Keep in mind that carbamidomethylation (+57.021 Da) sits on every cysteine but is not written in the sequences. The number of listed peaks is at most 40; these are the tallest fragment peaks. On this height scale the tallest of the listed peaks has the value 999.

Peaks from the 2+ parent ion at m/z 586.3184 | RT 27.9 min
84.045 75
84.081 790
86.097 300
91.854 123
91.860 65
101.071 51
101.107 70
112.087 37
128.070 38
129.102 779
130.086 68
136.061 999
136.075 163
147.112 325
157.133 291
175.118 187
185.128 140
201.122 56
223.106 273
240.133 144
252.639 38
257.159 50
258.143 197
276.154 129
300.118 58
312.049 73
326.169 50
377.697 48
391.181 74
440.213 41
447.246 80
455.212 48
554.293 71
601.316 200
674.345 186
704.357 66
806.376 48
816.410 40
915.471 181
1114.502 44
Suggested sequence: KQVTNPIDEK [secure, 99%]
Molecular formula: C50H86N14O18; Calculated mass: 1170.6245 Da; Precursor mass error: -1.9 ppm; Explained intensity: 55%; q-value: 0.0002; From protein: DNA-directed RNA polymerase I subunit RPA43 (RPA43, P46669); Location: 22-31; Species: Saccharomyces cerevisiae; Neutral mass: 1170.622 Da; Stretches of unproven order: K1-Q2, T4-N5, P6-I7
Ion assignments:
147.112 → y(1) +K
276.154 → y(2) +E
391.181 → y(3) +D
601.316 → y(5) +PI
816.410 → y(7) +TN
915.471 → y(8) +V
257.159 → b(2) +KQ
129.102 → y(1)-H2O
130.086 → y(1)-NH3
258.143 → y(2)-H2O
240.133 → b(2)-NH3
554.293 → b(5)-NH3
101.107 → a(1)
326.169 → internal PID
440.213 → internal NPID
455.212 → internal PIDE
84.045 → imm E-H2O
84.081 → imm K-NH3
86.097 → imm L/I
101.071 → imm Q

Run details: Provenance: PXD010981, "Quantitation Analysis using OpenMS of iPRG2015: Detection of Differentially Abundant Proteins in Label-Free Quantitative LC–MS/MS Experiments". This sample is of Saccharomyces cerevisiae origin. Benchmark study testing how statistical analysis affects the detection of differentially abundant proteins in label-free LC-MS/MS. Four samples with a constant yeast tryptic digest background were spiked with six proteins at different known amounts, and each sample was analysed in three acquisitions. This project holds the OpenMS analysis exported to mzTab. Recorded for this sample: strain: S288c (ATCC 204508); material: tryptic digest of whole cells with spiked-in protein digests; spike-in mixture: sample 1. Proteins were proteolysed with trypsin. Data were collected with HCD fragmentation on Q Exactive.